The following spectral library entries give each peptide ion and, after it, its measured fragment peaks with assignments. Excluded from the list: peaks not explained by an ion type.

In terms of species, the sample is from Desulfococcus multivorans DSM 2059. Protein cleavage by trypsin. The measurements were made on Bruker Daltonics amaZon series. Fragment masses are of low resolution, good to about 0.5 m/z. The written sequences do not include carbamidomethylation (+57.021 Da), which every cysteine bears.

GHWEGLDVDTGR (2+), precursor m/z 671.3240
'333.16' '999' "y_3"
'194.95' '747' "b_2"
'1147.60' '698' "y_10"
'832.42' '648' "y_8"
'547.33' '524' "y_5"
'1009.45' '499' "b_9"
'510.23' '442' "b_4"
'448.21' '404' "y_4"
'381.18' '401' "b_3"
'795.31' '368' "b_7"
'1148.61' '333' "y_10 isotope"
'833.43' '329' "y_8 isotope"
'961.59' '297' "y_9"
'1010.48' '219' "b_9 isotope"
'796.43' '215' "b_7 isotope"
'894.30' '211' "b_8"
'548.34' '209' "y_5 isotope"
'680.37' '190' "b_6"
'775.38' '189' "y_7"
'895.35' '107' "b_8 isotope"
Reliability: confident, 99%

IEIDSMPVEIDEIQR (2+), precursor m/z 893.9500
'1098.64' '999' "y_9"
'689.34' '281' "b_6"
'773.50' '169' "y_6"
'1001.41' '133' "y_8"
'558.21' '129' "b_5"
'772.74' '110' "y_13 2+"
'671.31' '103' "b_6-H2O"
'707.41' '102' "y_12-H2O 2+"
'996.42' '101' "b_9-H2O"
'1431.43' '80' "y_12"
'660.36' '66' "y_5"
'1613.73' '65' "b_14 isotope"
'1612.91' '54' "b_14"
'1014.46' '53' "b_9"
'1229.47' '53' "y_10"
'545.43' '46' "y_4"
'215.01' '45' "a_2"
'1413.61' '42' "y_12-H2O"
'786.42' '41' "b_7"
Reliability: confident, 99%

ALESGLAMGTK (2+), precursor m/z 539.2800
'764.43' '999' "y_8"
'893.50' '612' "y_9"
'642.41' '561' "b_7"
'755.38' '499' "b_8-H2O"
'436.27' '392' "y_4"
'305.27' '321' "y_3"
'677.35' '318' "y_7"
'504.01' '308' "y_10 2+"
'624.32' '281' "b_7-H2O"
'602.41' '261' "y_6-H2O"
'830.57' '215' "b_9"
'625.32' '145' "b_7-H2O isotope"
'678.53' '137' "y_7 isotope"
'931.41' '130' "b_10"
Reliability: confident, 99%

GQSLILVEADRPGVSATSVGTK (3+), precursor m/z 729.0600
'843.93' '999' "y_17 2+"
'723.46' '582' "parent-H2O 3+"
'787.44' '413' "y_16 2+"
'591.84' '271' "b_11 2+"
'502.23' '227' "y_11 2+"
'1182.86' '118' "b_11"
'900.52' '91' "y_18 2+"
'957.01' '81' "y_19 2+"
'932.01' '81' "b_19-H2O 2+"
'592.24' '73' "y_6"
'1000.87' '71' "y_20 2+"
'369.09' '62' "b_4-NH3"
'1003.37' '59' "y_11"
'797.42' '59' "b_16 2+"
'186.01' '58' "b_2"
'750.35' '51' "y_8"
'941.01' '47' "b_19 2+"
'612.28' '39' "b_6"
Reliability: confident, 99%